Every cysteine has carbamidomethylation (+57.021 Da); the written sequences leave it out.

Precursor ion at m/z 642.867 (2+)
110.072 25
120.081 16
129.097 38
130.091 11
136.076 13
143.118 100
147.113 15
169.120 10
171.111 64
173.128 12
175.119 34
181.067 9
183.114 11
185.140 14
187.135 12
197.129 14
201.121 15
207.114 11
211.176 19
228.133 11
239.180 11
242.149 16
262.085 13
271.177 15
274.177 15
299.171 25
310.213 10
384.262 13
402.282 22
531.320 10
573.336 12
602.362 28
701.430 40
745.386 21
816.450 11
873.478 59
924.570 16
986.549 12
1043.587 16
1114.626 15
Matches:
#1 GIAGLGDVAEVRK (confidence 0.99)
Chemical formula: C55H97N17O18; Bonds covered: 10 of 12; Protein: Glycogen phosphorylase, brain form (Pygb, Q8CI94); Location: 18-30
What each peak is:
110.072 25 none
120.081 16 none
129.097 38 none
130.091 11 none
136.076 13 none
143.118 100 a2
147.113 15 y1
169.120 10 none
171.111 64 b2
173.128 12 none
175.119 34 none
181.067 9 none
183.114 11 none
185.140 14 none
187.135 12 none
197.129 14 none
201.121 15 none
207.114 11 none
211.176 19 none
228.133 11 int. GLG
239.180 11 none
242.149 16 b3
262.085 13 none
271.177 15 a4
274.177 15 none
299.171 25 b4
310.213 10 none
384.262 13 none
402.282 22 y3
531.320 10 y4
573.336 12 none
602.362 28 y5
701.430 40 y6
745.386 21 none
816.450 11 y7
873.478 59 y8
924.570 16 none
986.549 12 y9
1043.587 16 y10
1114.626 15 y11

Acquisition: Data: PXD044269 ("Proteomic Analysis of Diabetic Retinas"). Sample: Mus musculus. Experimental condition: strain: C57BL/6J; material: retina; extract: global proteome (no glycan enrichment). Protein cleavage by trypsin. Run on LTQ Orbitrap Velos.